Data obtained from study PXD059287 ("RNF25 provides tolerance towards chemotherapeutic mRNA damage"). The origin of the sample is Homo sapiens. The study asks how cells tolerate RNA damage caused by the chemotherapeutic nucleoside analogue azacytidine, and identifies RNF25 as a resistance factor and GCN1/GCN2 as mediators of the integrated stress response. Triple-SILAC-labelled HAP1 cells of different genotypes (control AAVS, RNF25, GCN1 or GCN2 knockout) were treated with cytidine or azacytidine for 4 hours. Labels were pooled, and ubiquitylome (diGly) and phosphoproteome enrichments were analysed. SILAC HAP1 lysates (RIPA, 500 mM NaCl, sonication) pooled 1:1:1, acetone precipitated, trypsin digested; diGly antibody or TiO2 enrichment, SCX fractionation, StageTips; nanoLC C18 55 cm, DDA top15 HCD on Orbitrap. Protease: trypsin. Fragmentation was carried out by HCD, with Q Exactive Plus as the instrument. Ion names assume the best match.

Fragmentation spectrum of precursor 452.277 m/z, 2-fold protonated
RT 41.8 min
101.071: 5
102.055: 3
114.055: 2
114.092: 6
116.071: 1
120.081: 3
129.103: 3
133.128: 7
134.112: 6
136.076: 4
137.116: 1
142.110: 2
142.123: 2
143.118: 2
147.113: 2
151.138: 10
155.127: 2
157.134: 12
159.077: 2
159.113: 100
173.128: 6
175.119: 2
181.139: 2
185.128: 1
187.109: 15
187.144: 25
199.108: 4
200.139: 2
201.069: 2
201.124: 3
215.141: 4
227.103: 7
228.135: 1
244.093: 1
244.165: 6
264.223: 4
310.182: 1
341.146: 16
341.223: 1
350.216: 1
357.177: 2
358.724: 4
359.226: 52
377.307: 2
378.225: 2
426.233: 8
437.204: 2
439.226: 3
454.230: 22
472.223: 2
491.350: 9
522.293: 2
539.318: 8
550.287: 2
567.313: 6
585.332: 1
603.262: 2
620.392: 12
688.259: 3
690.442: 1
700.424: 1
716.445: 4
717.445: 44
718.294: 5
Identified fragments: 151.138 y1, 264.223 y2, 377.307 y3, 491.350 y4, 620.392 y5, 717.445 y6, 359.226 y6++, 187.109 b2, 133.128 y1-H2O, 134.112 y1-NH3, 700.424 y6-NH3, 159.113 a2, 199.108 internal-PE-CO, 200.139 internal-NL-CO, 227.103 internal-PE, 228.135 internal-NL, 244.093 internal-EN, 341.146 internal-PEN, 357.177 internal-ENL, 454.230 internal-PENL, 567.313 internal-PENLL, 102.055 immonium E
Call: SVPENLLK[+4.0251], 99%
Elemental formula: C40H66[2H]4N10O13; Share of listed intensity explained: 68%; Bonds covered: 6 of 7; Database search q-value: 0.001; Protein: Aminoacyl tRNA synthase complex-interacting multifunctional protein 2 (AIMP2, Q13155); Protein's organism: Homo sapiens